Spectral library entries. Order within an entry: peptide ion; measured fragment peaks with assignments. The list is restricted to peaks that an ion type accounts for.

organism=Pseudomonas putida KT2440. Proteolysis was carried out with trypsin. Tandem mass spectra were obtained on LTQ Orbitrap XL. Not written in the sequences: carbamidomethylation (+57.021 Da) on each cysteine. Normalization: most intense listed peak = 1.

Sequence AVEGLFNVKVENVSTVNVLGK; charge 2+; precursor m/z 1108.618
204.1338 <0.557> [y2], 317.2169 <0.887> [y3], 357.1766 <0.075> [b4],
416.2837 <0.075> [y4], 470.2621 <0.180> [b5], 530.3289 <0.740> [y5],
731.3735 <0.076> [b7], 817.4764 <0.306> [y8], 830.4324 <0.466> [b8],
950.5129 <0.336> [b18^2], 959.0441 <0.082> [y18^2], 959.5519 <0.156> [y18^2 M+1],
1057.6016 <0.425> [b10], 1100.1053 <0.328> [p-NH3^2], 1159.6379 <0.444> [y11],
1258.6932 <0.492> [y12], 1386.7933 <1.000> [y13], 1485.8864 <0.074> [y14],
1599.8959 <0.258> [y15]
Conf.: very high, 99%

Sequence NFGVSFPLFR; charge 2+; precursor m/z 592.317
86.0968 <0.913> [immonium L/I], 120.0806 <0.733> [immonium F], 175.1182 <0.194> [y1],
234.1232 <1.000> [a2], 262.1181 <0.734> [b2], 319.1399 <0.403> [b3],
532.3216 <0.282> [y4], 679.3908 <0.101> [y5], 766.4241 <0.836> [y6],
865.4897 <0.114> [y7], 922.5124 <0.767> [y8]
Conf.: very high, 99%